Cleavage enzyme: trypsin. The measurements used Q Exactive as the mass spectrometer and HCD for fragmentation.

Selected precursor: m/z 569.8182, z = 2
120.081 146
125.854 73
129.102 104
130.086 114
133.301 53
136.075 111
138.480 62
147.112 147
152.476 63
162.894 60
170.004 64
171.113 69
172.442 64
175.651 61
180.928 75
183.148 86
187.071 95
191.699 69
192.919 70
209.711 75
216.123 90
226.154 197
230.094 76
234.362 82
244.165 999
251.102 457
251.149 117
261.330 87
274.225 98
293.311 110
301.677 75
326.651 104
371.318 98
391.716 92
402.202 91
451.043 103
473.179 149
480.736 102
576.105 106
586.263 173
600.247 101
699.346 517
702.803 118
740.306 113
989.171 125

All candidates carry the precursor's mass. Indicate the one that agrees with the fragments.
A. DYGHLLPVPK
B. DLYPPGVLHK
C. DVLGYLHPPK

Answer: A
Totals of matched b and y ions: 5 for A, 1 for B and 2 for C.

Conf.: 99%
Peak labels: 129.102 (y_1-H2O); 130.086 (y_1-NH3); 136.075 (imm. Y); 147.112 (y_1); 226.154 (y_2-H2O); 244.165 (y_2); 251.102 (a_2); 251.149 (int(HL)); 473.179 (b_4); 586.263 (b_5); 699.346 (b_6)